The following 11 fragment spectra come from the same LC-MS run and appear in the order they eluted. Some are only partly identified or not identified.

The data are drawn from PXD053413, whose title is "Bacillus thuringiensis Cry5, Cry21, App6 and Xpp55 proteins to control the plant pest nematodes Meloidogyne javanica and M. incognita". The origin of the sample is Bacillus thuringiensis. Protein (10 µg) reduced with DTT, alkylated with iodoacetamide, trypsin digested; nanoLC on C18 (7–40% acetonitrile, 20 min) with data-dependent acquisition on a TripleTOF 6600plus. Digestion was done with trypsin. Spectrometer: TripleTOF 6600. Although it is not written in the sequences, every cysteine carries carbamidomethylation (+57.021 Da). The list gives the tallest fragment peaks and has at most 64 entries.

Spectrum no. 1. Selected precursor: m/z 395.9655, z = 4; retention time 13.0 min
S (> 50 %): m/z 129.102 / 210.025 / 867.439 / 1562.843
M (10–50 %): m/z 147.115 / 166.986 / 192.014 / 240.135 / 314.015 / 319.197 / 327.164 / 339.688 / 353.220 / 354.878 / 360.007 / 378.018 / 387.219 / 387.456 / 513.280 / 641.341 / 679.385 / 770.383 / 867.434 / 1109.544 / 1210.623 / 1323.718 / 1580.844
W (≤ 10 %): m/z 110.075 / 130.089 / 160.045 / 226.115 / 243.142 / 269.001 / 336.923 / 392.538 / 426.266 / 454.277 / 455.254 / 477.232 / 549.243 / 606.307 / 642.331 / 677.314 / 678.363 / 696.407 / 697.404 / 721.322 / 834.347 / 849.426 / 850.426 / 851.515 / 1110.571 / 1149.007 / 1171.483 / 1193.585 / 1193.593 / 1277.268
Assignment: EKLTNKPEQGHTAK, 99%
Matched intensity: 33%
Protein match: Large ribosomal subunit protein uL3 (rplC, Q6HPQ8)
Residues: 58-71
Observed mass: 1579.833 Da
Order not fixed by the main ion series: E1-K2, T4-K6, G10-H11, T12-A13
Identified fragments:
m/z 129.102: y1-H2O
m/z 130.089: y1-NH3
m/z 147.115: y1
m/z 240.135: b2-H2O
m/z 319.197: y3
m/z 353.220: b3-H2O
m/z 455.254: b4-NH3
m/z 513.280: y5
m/z 549.243: internal PEQGH
m/z 641.341: y6
m/z 696.407: b6-H2O
m/z 770.383: y7
m/z 849.426: y8-H2O
m/z 867.434: y8
m/z 1193.593: y11-NH3
m/z 1210.623: y11
m/z 1323.718: y12
m/z 1580.844: prec

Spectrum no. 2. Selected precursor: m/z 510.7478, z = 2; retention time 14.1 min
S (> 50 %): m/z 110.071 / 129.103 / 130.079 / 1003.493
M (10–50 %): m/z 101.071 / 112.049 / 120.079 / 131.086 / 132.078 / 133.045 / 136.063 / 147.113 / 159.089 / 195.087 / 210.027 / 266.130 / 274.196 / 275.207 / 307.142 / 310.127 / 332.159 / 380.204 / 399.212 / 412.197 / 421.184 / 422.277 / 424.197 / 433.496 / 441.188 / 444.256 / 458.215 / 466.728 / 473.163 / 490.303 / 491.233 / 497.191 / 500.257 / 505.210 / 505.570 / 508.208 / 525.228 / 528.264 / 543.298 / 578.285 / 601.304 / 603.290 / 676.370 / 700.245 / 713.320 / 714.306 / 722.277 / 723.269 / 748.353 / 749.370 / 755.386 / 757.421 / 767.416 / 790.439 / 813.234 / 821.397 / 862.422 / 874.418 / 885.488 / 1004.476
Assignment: unknown
Observed mass: 1019.481 Da

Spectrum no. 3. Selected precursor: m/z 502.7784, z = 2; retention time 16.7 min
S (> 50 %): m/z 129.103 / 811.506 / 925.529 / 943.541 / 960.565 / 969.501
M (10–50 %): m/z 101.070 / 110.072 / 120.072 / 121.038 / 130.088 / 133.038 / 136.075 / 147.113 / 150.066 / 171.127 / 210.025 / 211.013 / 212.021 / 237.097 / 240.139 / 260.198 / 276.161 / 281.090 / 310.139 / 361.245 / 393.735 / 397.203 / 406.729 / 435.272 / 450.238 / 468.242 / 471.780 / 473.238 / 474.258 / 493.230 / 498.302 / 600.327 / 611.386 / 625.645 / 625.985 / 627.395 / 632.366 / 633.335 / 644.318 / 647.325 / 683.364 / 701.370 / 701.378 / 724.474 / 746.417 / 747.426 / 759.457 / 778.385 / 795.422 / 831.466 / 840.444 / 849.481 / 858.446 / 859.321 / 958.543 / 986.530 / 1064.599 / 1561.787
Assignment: KICQNTIK, 45%; else RVMQETIK, 5%
The fragments do not clearly separate these candidates.
Observed mass: 1003.542 Da
Identified fragments (first sequence):
m/z 101.070: imm(Q)
m/z 129.103: y1-H2O
m/z 130.088: y1-NH3
m/z 147.113: y1
m/z 260.198: y2
m/z 361.245: y3
m/z 644.318: b5
m/z 840.444: b7-H2O
m/z 858.446: b7

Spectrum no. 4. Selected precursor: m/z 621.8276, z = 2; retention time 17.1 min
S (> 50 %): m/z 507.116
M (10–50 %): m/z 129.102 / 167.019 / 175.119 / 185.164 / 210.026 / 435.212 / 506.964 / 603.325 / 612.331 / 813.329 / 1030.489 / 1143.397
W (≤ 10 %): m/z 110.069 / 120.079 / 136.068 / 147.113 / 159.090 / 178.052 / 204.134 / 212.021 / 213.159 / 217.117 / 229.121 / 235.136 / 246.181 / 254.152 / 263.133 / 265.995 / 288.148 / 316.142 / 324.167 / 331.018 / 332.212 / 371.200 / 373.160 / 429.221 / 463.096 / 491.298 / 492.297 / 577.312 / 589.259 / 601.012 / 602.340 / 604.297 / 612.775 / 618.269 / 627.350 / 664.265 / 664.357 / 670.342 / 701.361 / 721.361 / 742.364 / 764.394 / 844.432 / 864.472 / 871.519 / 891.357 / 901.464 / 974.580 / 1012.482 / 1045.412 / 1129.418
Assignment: LVEEAVNHFGK, 80%
Observed mass: 1241.641 Da
Identified fragments:
m/z 110.069: imm(H)
m/z 120.079: imm(F)
m/z 129.102: y1-H2O
m/z 147.113: y1
m/z 185.164: a2
m/z 204.134: y2
m/z 213.159: b2
m/z 701.361: y6
m/z 901.464: y8
m/z 1012.482: y9-H2O
m/z 1030.489: y9

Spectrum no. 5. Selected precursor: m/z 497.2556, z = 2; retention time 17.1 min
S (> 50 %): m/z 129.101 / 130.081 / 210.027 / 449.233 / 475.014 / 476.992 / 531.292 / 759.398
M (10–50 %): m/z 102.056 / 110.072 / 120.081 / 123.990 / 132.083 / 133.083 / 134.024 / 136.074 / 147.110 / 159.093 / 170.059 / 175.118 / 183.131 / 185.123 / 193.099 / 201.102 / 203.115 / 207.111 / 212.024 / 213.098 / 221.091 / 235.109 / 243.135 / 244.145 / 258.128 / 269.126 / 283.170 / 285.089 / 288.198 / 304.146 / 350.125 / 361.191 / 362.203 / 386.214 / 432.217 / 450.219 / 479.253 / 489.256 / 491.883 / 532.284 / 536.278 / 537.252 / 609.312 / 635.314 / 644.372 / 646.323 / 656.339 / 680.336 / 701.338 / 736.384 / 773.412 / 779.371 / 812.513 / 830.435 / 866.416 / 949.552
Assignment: GYEIVAGER, 80%
Observed mass: 992.497 Da
Identified fragments:
m/z 102.056: imm(E)
m/z 136.074: imm(Y)
m/z 175.118: y1
m/z 193.099: a2
m/z 221.091: b2
m/z 432.217: y4
m/z 531.292: y5
m/z 644.372: y6
m/z 773.412: y7

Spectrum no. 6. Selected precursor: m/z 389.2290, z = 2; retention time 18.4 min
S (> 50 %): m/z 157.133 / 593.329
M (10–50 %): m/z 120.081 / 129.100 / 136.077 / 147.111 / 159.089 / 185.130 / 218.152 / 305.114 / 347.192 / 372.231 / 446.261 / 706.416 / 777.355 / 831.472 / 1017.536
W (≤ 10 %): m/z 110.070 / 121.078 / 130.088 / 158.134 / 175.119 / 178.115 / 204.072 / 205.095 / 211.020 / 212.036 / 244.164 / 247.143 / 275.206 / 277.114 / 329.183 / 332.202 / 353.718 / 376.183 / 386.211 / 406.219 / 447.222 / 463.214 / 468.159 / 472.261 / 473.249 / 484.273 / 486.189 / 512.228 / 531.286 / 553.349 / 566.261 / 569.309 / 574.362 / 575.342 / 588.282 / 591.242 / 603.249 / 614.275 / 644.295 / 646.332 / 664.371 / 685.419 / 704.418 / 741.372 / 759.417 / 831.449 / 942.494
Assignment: ALFVEAK, 95%
Matched intensity: 52%
Observed mass: 776.443 Da
Order not fixed by the main ion series: none
Identified fragments:
m/z 120.081: imm(F)
m/z 130.088: y1-NH3
m/z 147.111: y1
m/z 157.133: a2
m/z 158.134: a2 13C
m/z 185.130: b2
m/z 218.152: y2
m/z 247.143: internal FV
m/z 329.183: y3-H2O
m/z 332.202: b3
m/z 347.192: y3
m/z 446.261: y4
m/z 447.222: internal FVEA
m/z 593.329: y5
m/z 706.416: y6

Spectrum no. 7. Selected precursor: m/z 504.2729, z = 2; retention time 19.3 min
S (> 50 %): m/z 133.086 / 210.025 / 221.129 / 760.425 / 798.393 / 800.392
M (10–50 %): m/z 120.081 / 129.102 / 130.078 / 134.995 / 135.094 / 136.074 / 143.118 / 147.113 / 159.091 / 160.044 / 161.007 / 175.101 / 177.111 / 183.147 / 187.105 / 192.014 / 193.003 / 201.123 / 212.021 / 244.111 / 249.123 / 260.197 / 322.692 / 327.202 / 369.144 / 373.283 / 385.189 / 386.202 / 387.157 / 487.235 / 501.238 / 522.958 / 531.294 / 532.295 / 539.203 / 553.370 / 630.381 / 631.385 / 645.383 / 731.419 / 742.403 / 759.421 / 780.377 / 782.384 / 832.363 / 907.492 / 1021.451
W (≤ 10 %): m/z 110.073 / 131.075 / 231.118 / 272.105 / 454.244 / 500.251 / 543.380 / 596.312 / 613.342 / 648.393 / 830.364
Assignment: TFEEQLIK, 80%
Observed mass: 1006.531 Da
Identified fragments:
m/z 120.081: imm(F)
m/z 129.102: y1-H2O
m/z 147.113: y1
m/z 221.129: a2
m/z 249.123: b2
m/z 260.197: y2
m/z 373.283: y3
m/z 630.381: y5
m/z 742.403: y6-NH3
m/z 759.421: y6

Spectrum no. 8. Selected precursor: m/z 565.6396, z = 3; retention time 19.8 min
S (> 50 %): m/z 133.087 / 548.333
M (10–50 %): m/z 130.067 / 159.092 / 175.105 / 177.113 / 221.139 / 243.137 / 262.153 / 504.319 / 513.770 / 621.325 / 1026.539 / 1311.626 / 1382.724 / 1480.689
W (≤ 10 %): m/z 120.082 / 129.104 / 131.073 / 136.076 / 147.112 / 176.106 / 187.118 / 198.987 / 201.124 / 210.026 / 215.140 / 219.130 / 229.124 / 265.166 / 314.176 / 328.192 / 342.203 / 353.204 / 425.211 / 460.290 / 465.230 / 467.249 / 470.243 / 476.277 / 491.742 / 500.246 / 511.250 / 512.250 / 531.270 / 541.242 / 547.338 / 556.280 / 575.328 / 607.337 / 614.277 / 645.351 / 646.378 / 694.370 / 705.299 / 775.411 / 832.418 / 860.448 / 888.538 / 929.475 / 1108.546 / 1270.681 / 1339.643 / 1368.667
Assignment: LEVVDIPPGYTHNIK, 90%
Matched intensity: 14%
Observed mass: 1693.897 Da
Order not fixed by the main ion series: L1-E2, V4-I6, Y10-I14
Identified fragments:
m/z 136.076: imm(Y)
m/z 147.112: y1
m/z 215.140: a2
m/z 243.137: b2
m/z 342.203: b3
m/z 513.770: y9^2+
m/z 775.411: y6
m/z 832.418: y7
m/z 929.475: y8
m/z 1026.539: y9

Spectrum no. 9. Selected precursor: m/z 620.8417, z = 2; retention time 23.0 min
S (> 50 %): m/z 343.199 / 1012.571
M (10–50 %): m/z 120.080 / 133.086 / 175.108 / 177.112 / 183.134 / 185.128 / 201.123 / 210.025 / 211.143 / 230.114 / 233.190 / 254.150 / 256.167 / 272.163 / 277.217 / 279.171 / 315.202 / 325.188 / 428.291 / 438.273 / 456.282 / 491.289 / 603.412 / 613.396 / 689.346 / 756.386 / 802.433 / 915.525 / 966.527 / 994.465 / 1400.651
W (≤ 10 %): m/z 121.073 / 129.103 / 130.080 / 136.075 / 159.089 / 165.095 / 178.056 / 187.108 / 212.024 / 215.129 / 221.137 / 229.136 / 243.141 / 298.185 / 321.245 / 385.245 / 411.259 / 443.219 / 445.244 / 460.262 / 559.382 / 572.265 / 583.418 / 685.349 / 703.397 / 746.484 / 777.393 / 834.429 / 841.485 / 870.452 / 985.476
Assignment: DIPLINDALEK, 80%
Observed mass: 1239.669 Da
Identified fragments:
m/z 129.103: y1-H2O
m/z 201.123: a2
m/z 689.346: y6
m/z 802.433: y7
m/z 834.429: b8-H2O
m/z 915.525: y8
m/z 1012.571: y9

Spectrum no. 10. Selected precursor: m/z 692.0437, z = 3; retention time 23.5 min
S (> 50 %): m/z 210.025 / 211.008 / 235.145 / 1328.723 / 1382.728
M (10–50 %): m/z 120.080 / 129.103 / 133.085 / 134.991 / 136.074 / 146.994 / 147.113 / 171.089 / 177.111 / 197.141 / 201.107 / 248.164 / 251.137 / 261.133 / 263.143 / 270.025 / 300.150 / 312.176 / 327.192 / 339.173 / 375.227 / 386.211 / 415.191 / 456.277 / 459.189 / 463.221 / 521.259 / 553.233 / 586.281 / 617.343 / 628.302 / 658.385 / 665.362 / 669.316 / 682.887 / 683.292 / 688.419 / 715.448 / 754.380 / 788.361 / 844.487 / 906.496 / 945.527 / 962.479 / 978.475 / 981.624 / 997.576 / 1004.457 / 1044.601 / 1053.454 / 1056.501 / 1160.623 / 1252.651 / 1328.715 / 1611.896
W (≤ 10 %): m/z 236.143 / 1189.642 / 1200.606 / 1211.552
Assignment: YVAELGLPAYDAHVLTLTK, 40%; else YVAEIGLPAYDAHVLTLTK, 40%
Leucine and isoleucine cannot be told apart here.
Observed mass: 2073.109 Da
Identified fragments (first sequence):
m/z 129.103: y1-H2O
m/z 136.074: imm(Y)
m/z 147.113: y1
m/z 235.145: a2
m/z 248.164: y2
m/z 263.143: b2
m/z 463.221: b4
m/z 906.496: y17^2+
m/z 997.576: y9
m/z 1160.623: y10
m/z 1328.723: y12
m/z 1611.896: y15

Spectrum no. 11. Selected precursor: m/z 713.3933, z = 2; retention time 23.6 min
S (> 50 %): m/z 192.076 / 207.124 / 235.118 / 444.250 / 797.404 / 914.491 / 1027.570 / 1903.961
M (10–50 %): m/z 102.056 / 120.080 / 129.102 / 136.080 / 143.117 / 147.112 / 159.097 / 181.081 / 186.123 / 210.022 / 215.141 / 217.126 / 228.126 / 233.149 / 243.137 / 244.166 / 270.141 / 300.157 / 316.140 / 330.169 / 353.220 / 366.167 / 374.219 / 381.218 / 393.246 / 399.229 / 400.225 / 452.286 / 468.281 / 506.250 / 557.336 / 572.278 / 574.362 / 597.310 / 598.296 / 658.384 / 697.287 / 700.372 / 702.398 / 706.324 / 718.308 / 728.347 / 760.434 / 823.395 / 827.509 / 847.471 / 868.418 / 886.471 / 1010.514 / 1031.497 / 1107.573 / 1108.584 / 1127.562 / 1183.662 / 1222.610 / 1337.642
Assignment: ELGVIDEIIPEAK, 98%
Matched intensity: 28%
Protein match: Acetyl-coenzyme A carboxylase carboxyl transferase subunit alpha (accA, Q6HCT2)
Residues: 255-267
Observed mass: 1424.772 Da
Order not fixed by the main ion series: E1-L2, E7-I8, P10-A12
Identified fragments:
m/z 102.056: a1
m/z 129.102: y1-H2O
m/z 147.112: y1
m/z 215.141: a2
m/z 243.137: b2
m/z 300.157: b3
m/z 330.169: y3-NH3
m/z 381.218: b4-H2O
m/z 399.229: b4
m/z 400.225: y7^2+
m/z 444.250: y4
m/z 557.336: y5
m/z 914.491: y8
m/z 1027.570: y9
m/z 1183.662: y11